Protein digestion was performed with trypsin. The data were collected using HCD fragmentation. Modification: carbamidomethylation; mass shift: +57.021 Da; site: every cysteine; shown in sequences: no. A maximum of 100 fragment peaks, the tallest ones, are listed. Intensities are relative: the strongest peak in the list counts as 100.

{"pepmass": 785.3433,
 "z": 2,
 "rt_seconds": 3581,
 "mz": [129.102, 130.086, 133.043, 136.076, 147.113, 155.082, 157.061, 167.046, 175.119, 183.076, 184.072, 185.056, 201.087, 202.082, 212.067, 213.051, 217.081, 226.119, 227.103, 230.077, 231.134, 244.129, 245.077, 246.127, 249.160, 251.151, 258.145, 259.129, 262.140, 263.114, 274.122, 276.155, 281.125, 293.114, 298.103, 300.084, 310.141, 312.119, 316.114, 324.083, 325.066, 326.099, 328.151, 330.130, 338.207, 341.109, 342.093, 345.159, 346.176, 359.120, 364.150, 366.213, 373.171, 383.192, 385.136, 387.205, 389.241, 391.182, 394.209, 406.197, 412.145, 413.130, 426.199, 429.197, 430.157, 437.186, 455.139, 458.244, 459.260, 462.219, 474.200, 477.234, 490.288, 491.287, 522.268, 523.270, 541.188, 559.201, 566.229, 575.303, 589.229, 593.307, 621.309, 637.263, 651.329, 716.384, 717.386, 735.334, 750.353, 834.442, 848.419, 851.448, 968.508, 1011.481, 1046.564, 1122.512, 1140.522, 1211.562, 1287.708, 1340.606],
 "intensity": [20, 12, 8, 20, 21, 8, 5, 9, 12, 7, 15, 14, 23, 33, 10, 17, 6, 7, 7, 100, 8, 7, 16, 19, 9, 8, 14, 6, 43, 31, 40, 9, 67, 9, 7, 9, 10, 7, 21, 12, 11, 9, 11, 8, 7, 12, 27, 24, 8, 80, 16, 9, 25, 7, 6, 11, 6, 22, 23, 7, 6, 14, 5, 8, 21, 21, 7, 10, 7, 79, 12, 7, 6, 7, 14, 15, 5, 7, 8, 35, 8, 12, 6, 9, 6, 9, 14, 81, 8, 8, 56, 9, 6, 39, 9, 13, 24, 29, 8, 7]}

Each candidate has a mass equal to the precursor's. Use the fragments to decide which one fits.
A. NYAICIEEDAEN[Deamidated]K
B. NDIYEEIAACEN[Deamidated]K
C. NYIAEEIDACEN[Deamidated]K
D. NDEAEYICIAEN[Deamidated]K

D
Matching b and y ions: 4 for A, 5 for B, 3 for C and 15 for D.

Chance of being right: 99%
Matched peaks: 129.102: y1-H2O, 130.086: y1-NH3, 133.043: imm(C(cam)), 136.076: imm(Y), 147.113: y1, 183.076: internal EA-H2O, 201.087: internal EA, 202.082: a2, 212.067: b2-H2O, 213.051: b2-NH3, 217.081: internal DE-CO, 230.077: b2, 244.129: y2-H2O, 245.077: internal DE, 246.127: internal IC-CO, 262.140: y2, 274.122: internal IC, 293.114: internal EY, 298.103: internal DEA-H2O, 312.119: internal EAE-H2O, 316.114: internal DEA, 330.130: internal EAE, 341.109: b3-H2O, 342.093: b3-NH3, 345.159: internal CIA, 359.120: b3, 364.150: internal AEY, 373.171: y3-H2O, 387.205: internal ICI, 391.182: y3, 406.197: internal EYI, 412.145: b4-H2O, 413.130: b4-NH3, 429.197: internal IAEN[Deamidated], 430.157: b4, 437.186: internal YIC, 458.244: internal ICIA, 462.219: y4, 474.200: internal CIAE, 477.234: internal AEYI, 541.188: b5-H2O, 559.201: b5, 566.229: internal EYIC, 575.303: y5, 735.334: y6, 848.419: y7, 1011.481: y8, 1122.512: y9-H2O, 1140.522: y9, 1211.562: y10, 1340.606: y11